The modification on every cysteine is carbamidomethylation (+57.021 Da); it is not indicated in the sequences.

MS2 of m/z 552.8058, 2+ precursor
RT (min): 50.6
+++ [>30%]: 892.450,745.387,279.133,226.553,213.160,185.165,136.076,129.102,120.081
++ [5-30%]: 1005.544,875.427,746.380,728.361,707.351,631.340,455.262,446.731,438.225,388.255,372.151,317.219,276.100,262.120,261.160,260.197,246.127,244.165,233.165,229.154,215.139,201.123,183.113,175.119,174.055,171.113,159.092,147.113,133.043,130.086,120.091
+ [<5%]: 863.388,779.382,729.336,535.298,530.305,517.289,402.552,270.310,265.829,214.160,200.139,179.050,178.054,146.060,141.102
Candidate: VLFNNEAGLK - 99%
Modified residues: none
Molecular formula: C50H81N13O15
Precursor mass error: -0.4 ppm
Backbone bonds with an ion: 8 of 9
Source protein: ABC transporter substrate-binding protein (CBS1_00490, A0ABX5QPM8)
Protein positions: 219-228
Organism: Fervidobacterium changbaicum
Residues the ladder does not order: N5-E6
Matched peaks: immonium F (120.081), y1-H2O (129.102), y1-NH3 (130.086), y1 (147.113), GL internal (171.113), a2 (185.165), b2 (213.160), LF-CO internal (233.165), y2 (260.197), LF internal (261.160), FN internal (262.120), y3 (317.219), NEAG internal (372.151), y4 (388.255), y8++ (446.731), y6 (631.340), y7-NH3 (728.361), y7 (745.387), y8-NH3 (875.427), y8 (892.450), y9 (1005.544)

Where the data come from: The origin of the sample is Fervidobacterium changbaicum. The sample: strain: CBS-1; genome: CP026721. Proteins were digested with trypsin. Instrument: Orbitrap Exploris 480.